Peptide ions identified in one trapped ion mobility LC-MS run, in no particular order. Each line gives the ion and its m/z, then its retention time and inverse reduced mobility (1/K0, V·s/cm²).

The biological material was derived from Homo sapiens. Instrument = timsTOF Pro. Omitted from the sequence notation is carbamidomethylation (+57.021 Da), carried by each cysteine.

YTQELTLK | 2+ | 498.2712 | 35.8 min | 0.865
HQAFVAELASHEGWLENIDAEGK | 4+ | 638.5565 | 72.7 min | 0.903
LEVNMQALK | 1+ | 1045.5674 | 49.4 min | 1.330
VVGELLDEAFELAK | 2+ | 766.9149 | 93.3 min | 1.050
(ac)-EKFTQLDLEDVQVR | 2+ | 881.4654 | 67.4 min | 1.108
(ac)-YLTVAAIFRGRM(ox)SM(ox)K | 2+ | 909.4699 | 89.7 min | 1.179
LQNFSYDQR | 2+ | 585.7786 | 34.3 min | 0.905
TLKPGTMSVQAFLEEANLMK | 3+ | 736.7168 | 88.5 min | 1.007
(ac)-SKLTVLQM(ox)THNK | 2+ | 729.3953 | 42.0 min | 1.024
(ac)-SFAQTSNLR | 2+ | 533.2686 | 59.6 min | 0.890
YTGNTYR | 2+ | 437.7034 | 6.9 min | 0.788
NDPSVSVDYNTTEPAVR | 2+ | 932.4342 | 47.1 min | 1.121
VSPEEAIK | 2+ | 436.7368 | 27.6 min | 0.807
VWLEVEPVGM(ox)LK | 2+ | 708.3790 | 71.8 min | 1.017
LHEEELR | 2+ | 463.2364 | 16.4 min | 0.854
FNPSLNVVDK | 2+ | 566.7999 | 47.5 min | 0.889
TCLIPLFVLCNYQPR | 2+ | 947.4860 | 99.3 min | 1.146
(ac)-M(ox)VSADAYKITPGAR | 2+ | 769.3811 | 45.7 min | 1.043
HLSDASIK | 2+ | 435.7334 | 12.6 min | 0.840
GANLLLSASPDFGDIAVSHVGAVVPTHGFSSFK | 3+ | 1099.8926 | 91.1 min | 1.145
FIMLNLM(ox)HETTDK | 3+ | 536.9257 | 55.2 min | 0.826
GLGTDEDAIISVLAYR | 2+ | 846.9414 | 89.3 min | 1.076
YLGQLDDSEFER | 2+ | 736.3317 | 55.2 min | 1.010
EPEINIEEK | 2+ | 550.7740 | 35.4 min | 0.887
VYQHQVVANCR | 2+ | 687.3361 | 17.6 min | 0.975
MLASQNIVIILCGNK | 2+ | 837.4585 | 78.0 min | 1.088
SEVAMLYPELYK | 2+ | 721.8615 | 69.1 min | 1.036
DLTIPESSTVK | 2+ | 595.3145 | 47.0 min | 0.909
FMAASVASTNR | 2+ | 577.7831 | 33.2 min | 0.910
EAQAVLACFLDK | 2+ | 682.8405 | 71.2 min | 0.992
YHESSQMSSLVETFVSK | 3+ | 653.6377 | 66.7 min | 0.850
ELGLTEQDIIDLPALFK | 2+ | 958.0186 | 105.0 min | 1.160
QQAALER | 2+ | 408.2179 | 9.4 min | 0.792
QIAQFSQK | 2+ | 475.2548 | 19.5 min | 0.835
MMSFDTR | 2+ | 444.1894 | 36.4 min | 0.802
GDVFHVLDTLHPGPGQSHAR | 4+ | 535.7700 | 55.0 min | 0.877
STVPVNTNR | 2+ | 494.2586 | 20.6 min | 0.828
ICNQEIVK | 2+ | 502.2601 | 24.1 min | 0.877
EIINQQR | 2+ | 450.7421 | 17.8 min | 0.822
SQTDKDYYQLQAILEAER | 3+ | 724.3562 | 69.5 min | 0.895
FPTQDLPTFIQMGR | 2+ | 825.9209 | 81.7 min | 1.058
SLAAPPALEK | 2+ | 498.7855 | 52.1 min | 0.832
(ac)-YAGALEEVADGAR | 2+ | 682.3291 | 27.7 min | 0.992
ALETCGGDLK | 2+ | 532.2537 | 27.0 min | 0.865
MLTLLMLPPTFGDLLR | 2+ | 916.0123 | 110.3 min | 1.135
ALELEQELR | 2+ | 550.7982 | 50.5 min | 0.897
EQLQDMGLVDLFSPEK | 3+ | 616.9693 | 91.4 min | 0.874
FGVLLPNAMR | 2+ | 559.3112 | 66.1 min | 0.875